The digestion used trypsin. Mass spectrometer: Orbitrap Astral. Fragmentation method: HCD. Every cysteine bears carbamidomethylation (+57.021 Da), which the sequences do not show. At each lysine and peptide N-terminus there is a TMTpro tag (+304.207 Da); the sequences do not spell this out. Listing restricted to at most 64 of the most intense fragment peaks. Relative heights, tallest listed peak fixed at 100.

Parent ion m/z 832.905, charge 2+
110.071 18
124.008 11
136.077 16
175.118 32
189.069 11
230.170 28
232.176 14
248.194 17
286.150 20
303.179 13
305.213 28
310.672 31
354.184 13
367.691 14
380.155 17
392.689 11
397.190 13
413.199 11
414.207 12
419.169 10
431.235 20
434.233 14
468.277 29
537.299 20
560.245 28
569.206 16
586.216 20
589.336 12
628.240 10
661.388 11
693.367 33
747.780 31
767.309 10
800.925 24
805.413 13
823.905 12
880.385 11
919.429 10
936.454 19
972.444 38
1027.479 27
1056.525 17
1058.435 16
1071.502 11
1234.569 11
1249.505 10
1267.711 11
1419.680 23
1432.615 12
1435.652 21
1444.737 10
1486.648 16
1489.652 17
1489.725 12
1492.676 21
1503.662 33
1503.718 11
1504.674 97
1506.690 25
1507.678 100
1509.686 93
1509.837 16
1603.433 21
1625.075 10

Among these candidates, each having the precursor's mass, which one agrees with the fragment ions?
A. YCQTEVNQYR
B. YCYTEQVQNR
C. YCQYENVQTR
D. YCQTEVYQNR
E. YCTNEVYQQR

Choose E, YCTNEVYQQR. Matched b and y ion counts: 2 for A, 2 for B, 3 for C, 2 for D and 9 for E.

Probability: 99%
Marked peaks:
* 136.077 = imm. Y
* 175.118 = y1
* 286.150 = y2-NH3
* 303.179 = y2
* 305.213 = intact tag
* 414.207 = y3-NH3
* 431.235 = y3
* 468.277 = b1
* 693.367 = y5
* 823.905 = p-H2O++
* 919.429 = y7-NH3
* 936.454 = y7
* 972.444 = b5
* 1071.502 = b6
* 1234.569 = b7